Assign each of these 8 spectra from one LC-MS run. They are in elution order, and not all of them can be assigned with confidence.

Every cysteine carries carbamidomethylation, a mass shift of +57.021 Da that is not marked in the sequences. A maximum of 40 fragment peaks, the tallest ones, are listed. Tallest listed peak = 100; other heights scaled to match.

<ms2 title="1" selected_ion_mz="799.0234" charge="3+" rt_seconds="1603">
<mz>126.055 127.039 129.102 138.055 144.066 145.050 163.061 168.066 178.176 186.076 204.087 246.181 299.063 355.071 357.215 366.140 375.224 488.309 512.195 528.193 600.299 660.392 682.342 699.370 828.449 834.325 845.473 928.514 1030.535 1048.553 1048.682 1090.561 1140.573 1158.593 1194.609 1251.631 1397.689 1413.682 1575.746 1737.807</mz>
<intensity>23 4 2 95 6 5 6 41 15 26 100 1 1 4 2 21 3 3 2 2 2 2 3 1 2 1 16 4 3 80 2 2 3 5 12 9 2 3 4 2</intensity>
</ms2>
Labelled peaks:
246.181  y2
375.224  y3
488.309  y4
660.392  y6
600.299  b6
699.370  b7
129.102  y1-H2O
357.215  y3-H2O
682.342  b7-NH3
138.055  ox HexNAc fragment
144.066  ox HexNAc fragment
168.066  ox HexNAc-2H2O
186.076  ox HexNAc-H2O
204.087  ox HexNAc
366.140  ox HexHexNAc
512.195  ox HexHexNAcFuc
528.193  ox Hex2HexNAc
845.473  Y0
1048.553  Y1
1194.609  Y1+Fuc
1251.631  Y2
1397.689  Y2+Fuc
1413.682  Y3
1575.746  Y4
Hits:
1) ANATIEVK, glycosylated (about 1550 Da of glycan, composition uncertain): 90%

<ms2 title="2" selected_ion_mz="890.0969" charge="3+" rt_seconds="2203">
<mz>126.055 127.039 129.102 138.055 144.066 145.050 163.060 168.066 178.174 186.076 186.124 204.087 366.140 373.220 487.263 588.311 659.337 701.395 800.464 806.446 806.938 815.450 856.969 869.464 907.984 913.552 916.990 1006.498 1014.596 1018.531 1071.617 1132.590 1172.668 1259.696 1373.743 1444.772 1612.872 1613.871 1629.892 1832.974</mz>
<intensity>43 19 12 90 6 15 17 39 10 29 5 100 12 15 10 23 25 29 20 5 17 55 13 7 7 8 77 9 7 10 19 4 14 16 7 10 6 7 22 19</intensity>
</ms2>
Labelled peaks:
373.220  y3
487.263  y4
588.311  y5
701.395  y6
800.464  y7
913.552  y8
1014.596  y9
1071.617  y10
1172.668  y11
1259.696  y12
1373.743  y13
1444.772  y14
186.124  b2
138.055  ox HexNAc fragment
144.066  ox HexNAc fragment
168.066  ox HexNAc-2H2O
186.076  ox HexNAc-H2O
204.087  ox HexNAc
366.140  ox HexHexNAc
815.450  Y0++
916.990  Y1++
1018.531  Y2++
1629.892  Y0
1832.974  Y1
Hits:
1) GKANSTGTLVITNPTR plus an N-glycan near 1038 Da; its composition is open: 90%

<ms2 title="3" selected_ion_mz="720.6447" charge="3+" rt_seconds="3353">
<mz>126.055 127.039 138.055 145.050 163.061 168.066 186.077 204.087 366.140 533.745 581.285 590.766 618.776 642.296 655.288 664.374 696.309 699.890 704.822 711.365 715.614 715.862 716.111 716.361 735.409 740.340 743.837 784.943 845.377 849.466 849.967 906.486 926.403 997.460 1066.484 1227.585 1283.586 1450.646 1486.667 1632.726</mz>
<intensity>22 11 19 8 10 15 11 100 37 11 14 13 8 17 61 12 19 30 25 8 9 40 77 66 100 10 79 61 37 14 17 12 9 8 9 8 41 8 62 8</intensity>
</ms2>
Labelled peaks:
581.285  y4
997.460  y8
138.055  ox HexNAc fragment
168.066  ox HexNAc-2H2O
186.077  ox HexNAc-H2O
204.087  ox HexNAc
366.140  ox HexHexNAc
642.296  Y0++
743.837  Y1++
845.377  Y2++
926.403  Y3++
1283.586  Y0
1486.667  Y1
1632.726  Y1+Fuc
Hits:
1) N[Glycan:HexNAc2Hex2Fuc1]ATGMEVGWYR: 90%
Mods: an N-glycan of composition HexNAc2Hex2Fuc1 on N1
Theoretical neutral mass: 2158.8988 Da
Mass error: +6.2 ppm

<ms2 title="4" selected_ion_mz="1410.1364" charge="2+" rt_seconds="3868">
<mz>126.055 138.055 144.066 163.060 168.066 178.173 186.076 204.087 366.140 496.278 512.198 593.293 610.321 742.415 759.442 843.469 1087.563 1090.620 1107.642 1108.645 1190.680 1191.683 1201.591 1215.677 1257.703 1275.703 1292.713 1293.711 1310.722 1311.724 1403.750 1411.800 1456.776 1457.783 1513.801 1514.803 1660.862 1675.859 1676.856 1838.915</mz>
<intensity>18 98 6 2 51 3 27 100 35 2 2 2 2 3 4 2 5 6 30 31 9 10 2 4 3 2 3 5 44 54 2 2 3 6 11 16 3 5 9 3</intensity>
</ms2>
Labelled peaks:
496.278  y4
610.321  y5
759.442  b7
593.293  y5-NH3
742.415  b7-NH3
843.469  b8-NH3
138.055  ox HexNAc fragment
144.066  ox HexNAc fragment
168.066  ox HexNAc-2H2O
186.076  ox HexNAc-H2O
204.087  ox HexNAc
366.140  ox HexHexNAc
512.198  ox HexHexNAcFuc
1107.642  Y0
1310.722  Y1
1456.776  Y1+Fuc
1513.801  Y2
1675.859  Y3
1108.645  Y0 13C
1311.724  Y1 13C
1457.783  Y1+Fuc 13C
1514.803  Y2 13C
1676.856  Y3 13C
Hits:
1) VLTLANFTTK carrying about 1712 Da of N-glycan of unsettled composition: 90%

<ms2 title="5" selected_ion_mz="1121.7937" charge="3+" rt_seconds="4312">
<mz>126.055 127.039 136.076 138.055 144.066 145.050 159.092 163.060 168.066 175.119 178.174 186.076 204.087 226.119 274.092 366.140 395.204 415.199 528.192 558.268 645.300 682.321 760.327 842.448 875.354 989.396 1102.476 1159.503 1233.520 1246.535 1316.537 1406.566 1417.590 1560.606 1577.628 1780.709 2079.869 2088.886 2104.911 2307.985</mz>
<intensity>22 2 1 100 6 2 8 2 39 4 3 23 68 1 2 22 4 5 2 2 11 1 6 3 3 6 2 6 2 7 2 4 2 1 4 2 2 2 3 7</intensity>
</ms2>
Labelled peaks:
175.119  y1
395.204  y3
558.268  y4
645.300  y5
760.327  y6
875.354  y7
989.396  y8
1102.476  y9
1159.503  y10
1246.535  y11
1406.566  y12
1577.628  y14
415.199  b3
1560.606  y14-NH3
682.321  b6-NH3
138.055  ox HexNAc fragment
144.066  ox HexNAc fragment
168.066  ox HexNAc-2H2O
186.076  ox HexNAc-H2O
204.087  ox HexNAc
366.140  ox HexHexNAc
528.192  ox Hex2HexNAc
2104.911  Y0
2307.985  Y1
136.076  imm(Y)
159.092  imm(W)
Hits:
1) LDWLGN[Glycan:HexNAc3Hex4]CSGLNDDSYGYR picked at isotope +1: 90%
Mods: an N-glycan of composition HexNAc3Hex4 on N6
Theoretical neutral mass: 3361.3450 Da
Protein: Sodium/potassium-transporting ATPase subunit beta-1 (Atp1b1, P14094)

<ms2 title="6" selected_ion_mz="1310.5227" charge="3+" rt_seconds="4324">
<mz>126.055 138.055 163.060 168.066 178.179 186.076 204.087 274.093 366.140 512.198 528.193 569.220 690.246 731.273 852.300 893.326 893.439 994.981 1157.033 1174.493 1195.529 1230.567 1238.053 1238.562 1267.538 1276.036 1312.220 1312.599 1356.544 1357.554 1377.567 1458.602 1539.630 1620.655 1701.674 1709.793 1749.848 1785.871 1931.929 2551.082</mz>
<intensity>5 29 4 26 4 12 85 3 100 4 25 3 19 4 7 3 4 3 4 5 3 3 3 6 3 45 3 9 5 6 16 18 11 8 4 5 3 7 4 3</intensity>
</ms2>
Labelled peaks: none made
Hits: unidentified

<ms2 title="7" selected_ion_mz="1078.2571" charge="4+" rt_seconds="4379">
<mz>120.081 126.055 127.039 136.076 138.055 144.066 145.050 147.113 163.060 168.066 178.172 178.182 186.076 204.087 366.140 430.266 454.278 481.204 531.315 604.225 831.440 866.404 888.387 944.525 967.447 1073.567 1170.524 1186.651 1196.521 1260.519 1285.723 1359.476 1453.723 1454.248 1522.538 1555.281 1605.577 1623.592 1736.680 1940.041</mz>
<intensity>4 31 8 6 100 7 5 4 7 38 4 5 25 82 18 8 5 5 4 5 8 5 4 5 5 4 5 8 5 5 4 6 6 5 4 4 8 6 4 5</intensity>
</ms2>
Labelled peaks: none made
Hits: unidentified

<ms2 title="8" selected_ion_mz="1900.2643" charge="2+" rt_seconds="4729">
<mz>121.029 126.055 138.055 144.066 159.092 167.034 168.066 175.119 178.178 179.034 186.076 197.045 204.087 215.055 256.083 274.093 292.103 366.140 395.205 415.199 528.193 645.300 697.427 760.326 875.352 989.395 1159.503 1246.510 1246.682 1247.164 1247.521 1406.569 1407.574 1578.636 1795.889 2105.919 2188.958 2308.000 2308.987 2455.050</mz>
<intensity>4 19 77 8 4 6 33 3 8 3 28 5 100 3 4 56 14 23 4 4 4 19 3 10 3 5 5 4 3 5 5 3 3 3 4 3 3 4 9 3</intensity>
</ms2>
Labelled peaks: none made
Hits: no reliable match

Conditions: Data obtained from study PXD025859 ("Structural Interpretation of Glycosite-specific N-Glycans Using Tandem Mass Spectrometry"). The sample: organism: Mus musculus; material: brain; treatment: hexosaminidase. The proteins had been digested by trypsin. MS instrument: Orbitrap Fusion Lumos | fragmentation: HCD.